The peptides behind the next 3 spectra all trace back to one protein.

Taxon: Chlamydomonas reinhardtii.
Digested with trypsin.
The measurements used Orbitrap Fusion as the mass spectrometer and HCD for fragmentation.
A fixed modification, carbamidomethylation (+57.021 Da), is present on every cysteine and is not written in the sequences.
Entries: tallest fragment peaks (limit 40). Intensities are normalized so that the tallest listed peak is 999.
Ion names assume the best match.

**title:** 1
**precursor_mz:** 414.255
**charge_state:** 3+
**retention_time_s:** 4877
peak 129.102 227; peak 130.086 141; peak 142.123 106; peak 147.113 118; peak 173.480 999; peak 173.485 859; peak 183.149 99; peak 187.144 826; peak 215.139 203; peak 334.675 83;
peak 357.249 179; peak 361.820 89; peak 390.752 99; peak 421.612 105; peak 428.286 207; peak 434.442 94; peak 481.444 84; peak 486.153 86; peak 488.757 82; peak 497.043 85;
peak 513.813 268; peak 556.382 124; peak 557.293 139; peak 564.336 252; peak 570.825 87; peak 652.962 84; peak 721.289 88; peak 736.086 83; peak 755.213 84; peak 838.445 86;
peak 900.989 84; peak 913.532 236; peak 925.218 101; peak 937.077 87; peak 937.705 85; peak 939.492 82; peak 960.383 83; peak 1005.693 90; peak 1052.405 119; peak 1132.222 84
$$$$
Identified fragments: y1-18 at 129.102, y1-17 at 130.086, y1 at 147.113, a2 at 187.144, b2 at 215.139, y3 at 357.249, y7-18^2 at 390.752, y4 at 428.286, y9^2 at 513.813, y5 at 556.382, y10^2 at 564.336, y8 at 913.532
ID: LTLDELKAPLK
Certainty: very high, 99%

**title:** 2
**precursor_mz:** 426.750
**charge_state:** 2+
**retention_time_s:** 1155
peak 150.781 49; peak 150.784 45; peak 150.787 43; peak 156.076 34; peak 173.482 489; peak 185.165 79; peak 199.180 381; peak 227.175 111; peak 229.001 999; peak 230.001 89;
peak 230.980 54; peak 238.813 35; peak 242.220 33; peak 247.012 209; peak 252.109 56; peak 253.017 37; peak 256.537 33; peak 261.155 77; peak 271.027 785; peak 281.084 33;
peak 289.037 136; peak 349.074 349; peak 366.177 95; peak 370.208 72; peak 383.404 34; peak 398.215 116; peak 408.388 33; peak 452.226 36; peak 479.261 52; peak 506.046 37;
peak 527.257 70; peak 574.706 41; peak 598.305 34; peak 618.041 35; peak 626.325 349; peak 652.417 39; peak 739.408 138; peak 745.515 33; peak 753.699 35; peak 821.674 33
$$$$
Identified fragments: a2 at 199.180, b2 at 227.175, y2 at 261.155, internal VEH at 366.177, y6^2 at 370.208, y3 at 398.215, internal LVEH at 479.261, y4 at 527.257, y5 at 626.325, y6 at 739.408
ID: LLVEHNK
Certainty: very high, 99%

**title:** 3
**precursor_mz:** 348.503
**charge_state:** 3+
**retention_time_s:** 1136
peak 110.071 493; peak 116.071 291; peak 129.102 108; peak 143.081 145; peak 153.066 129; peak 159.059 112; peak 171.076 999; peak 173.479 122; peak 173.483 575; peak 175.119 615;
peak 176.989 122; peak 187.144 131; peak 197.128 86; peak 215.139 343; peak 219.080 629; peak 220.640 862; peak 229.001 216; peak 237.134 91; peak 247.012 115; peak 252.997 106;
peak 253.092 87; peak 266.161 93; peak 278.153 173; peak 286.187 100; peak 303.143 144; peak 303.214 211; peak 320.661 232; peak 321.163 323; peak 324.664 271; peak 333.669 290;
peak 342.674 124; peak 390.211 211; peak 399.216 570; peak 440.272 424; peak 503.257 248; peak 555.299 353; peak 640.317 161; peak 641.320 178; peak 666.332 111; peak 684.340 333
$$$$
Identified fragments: H immonium at 110.071, y1 at 175.119, a2 at 219.080, y3^2 at 220.640, internal DH at 253.092, internal HK at 266.161, y4^2 at 278.153, y2-17 at 286.187, y2 at 303.214, y5-18^2 at 333.669, y5^2 at 342.674, y6-18^2 at 390.211, y6^2 at 399.216, y3 at 440.272, y4 at 555.299, y5-18 at 666.332, y5 at 684.340
ID: DMLEDHKR
Certainty: very high, 99%

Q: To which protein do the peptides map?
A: Protein arginine N-methyltransferase domain-containing protein (CHLRE_12g558100v5, A8JGX5).

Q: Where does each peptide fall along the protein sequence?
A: DMLEDHKR (39-46), LLVEHNK (102-108), LTLDELKAPLK (254-264).

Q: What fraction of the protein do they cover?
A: 7% (26 of 378 residues).